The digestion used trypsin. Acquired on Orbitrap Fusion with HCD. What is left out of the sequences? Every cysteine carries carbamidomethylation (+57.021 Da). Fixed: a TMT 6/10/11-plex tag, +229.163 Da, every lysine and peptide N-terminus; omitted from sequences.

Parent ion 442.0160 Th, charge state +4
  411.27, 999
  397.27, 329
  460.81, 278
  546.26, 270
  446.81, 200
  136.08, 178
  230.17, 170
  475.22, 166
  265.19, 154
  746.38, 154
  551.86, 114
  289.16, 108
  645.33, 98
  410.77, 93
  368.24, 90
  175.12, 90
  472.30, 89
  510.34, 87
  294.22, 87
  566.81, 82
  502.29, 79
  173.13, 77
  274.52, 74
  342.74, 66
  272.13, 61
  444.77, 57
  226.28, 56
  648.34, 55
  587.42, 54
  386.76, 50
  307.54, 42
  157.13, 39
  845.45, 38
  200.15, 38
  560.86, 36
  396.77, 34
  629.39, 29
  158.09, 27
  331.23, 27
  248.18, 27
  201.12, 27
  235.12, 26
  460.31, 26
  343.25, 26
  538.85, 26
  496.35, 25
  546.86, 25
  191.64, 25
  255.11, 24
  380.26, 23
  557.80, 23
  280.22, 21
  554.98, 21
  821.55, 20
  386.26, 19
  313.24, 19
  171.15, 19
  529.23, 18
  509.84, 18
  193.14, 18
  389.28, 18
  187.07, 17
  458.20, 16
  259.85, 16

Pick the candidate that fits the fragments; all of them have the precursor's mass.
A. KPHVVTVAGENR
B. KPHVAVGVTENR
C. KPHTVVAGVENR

Candidate A.

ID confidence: 0.99
Interpreted peaks:
158.09 y1-NH3
173.13 internal VT-CO
175.12 y1
187.07 internal GE
201.12 internal VT
230.17 whole tag
235.12 internal PH
272.13 y2-NH3
274.52 b3³⁺
289.16 y2
294.22 b1²⁺
307.54 b4³⁺
342.74 b2²⁺
411.27 b3²⁺
458.20 y4-NH3
460.81 b4²⁺
475.22 y4
510.34 b5²⁺
529.23 y5-NH3
546.26 y5
551.86 b6-H2O²⁺
560.86 b6²⁺
587.42 b1
645.33 y6
746.38 y7
821.55 b3
845.45 y8